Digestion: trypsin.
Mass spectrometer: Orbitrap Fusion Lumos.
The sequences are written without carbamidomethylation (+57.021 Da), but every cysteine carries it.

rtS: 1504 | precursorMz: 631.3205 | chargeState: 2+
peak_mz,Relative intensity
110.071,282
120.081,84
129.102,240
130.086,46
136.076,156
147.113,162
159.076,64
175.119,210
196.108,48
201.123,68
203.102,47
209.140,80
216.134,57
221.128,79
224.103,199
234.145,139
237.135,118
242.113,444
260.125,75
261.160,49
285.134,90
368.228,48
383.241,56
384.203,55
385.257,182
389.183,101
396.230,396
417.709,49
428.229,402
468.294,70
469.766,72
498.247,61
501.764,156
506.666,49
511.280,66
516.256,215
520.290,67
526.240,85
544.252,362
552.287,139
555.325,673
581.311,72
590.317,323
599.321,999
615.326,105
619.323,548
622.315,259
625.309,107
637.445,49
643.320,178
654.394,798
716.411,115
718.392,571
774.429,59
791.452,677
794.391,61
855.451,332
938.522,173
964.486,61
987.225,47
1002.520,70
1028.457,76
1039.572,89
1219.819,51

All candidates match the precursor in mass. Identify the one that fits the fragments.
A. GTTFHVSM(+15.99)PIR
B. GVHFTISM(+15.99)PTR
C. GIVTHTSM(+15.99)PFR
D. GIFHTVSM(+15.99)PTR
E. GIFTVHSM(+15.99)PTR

GTTFHVSM(+15.99)PIR, candidate A. Matched b and y ion counts: 13 for A, 1 for B, 1 for C, 1 for D and 1 for E.

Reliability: 99%
Assigned peaks:
  110.071 imm. H
  120.081 imm. F
  159.076 b2
  175.119 y1
  242.113 b3-H2O
  260.125 b3
  368.228 y3-NH3
  384.203 internal-FHV
  385.257 y3
  389.183 b4-H2O
  396.230 y7-CH4SO^2+
  428.229 y7^2+
  468.294 y4-CH4SO
  469.766 y8-CH4SO^2+
  501.764 y8^2+
  516.256 a5
  520.290 y9-CH4SO^2+
  526.240 b5-H2O
  544.252 b5
  552.287 y9^2+
  555.325 y5-CH4SO
  599.321 precursor-CH4SO^2+
  615.326 a6
  619.323 y5
  622.315 precursor-H2O^2+
  625.309 b6-H2O
  643.320 b6
  654.394 y6-CH4SO
  718.392 y6
  791.452 y7-CH4SO
  855.451 y7
  938.522 y8-CH4SO
  1002.520 y8
  1039.572 y9-CH4SO